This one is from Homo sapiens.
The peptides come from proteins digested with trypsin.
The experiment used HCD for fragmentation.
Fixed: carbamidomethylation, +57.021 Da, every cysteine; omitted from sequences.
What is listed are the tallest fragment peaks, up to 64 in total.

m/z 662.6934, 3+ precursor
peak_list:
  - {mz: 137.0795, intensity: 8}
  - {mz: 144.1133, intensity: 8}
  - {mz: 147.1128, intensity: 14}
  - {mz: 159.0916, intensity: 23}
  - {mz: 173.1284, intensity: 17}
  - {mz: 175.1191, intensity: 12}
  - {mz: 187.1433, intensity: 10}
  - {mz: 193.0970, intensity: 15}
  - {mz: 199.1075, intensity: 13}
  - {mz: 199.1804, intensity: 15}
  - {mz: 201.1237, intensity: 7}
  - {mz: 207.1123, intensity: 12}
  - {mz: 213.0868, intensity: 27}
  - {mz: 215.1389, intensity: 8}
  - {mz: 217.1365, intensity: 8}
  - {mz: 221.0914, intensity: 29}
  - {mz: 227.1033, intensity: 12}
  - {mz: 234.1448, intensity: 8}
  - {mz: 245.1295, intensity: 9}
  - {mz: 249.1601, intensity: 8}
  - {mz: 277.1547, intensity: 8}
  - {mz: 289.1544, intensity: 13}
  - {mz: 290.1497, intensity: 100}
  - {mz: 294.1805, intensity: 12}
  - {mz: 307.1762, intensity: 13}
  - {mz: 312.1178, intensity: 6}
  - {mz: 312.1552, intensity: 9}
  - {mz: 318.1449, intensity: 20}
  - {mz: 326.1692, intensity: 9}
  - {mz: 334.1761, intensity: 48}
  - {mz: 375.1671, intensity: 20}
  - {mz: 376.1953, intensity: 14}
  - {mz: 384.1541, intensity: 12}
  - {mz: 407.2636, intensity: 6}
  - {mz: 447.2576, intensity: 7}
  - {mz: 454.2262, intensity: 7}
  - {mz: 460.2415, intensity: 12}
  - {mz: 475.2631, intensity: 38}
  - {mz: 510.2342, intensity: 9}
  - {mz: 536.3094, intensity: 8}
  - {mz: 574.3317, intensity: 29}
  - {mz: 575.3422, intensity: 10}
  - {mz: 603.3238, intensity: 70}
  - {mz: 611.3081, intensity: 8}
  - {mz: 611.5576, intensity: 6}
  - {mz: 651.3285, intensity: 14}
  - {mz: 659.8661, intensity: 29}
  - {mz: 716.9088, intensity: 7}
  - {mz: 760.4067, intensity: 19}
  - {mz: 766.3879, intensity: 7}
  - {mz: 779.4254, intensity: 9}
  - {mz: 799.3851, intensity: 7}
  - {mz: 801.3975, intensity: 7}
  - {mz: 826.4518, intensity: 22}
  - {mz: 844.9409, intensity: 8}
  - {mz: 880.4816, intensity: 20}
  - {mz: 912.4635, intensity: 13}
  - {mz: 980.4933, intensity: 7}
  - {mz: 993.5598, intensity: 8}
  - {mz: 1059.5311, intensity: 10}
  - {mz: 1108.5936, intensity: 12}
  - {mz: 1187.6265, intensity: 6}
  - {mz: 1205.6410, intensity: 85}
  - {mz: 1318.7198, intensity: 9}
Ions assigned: 147.1128 y1; 294.1805 y2; 407.2636 y3; 536.3094 y4; 651.3285 y5; 326.1692 y5++; 779.4254 y6; 880.4816 y7; 993.5598 y8; 1108.5936 y9; 1205.6410 y10; 603.3238 y10++; 1318.7198 y11; 659.8661 y11++; 826.4518 y14++; 277.1547 y2-NH3; 1187.6265 y10-H2O; 318.1449 b2-NH3; 375.1671 b3-NH3; 144.1133 a1; 307.1762 a2; 334.1761 int(GYI); 384.1541 int(YGY); 447.2576 int(GYIL)
Interpretation: [Carbamyl]-KYGYILPDITKDELFK
Certainty: confident, 99%
Modified residues: carbamylation on the N-terminus; Chemical formula: C94H144N20O27; Theoretical neutral mass: 1985.0510 Da; Precursor error: +3.7 ppm; Explained intensity: 44%; Backbone bonds with an ion: 12 of 15; Source protein: Large ribosomal subunit protein uL15m (MRPL15, Q9P015)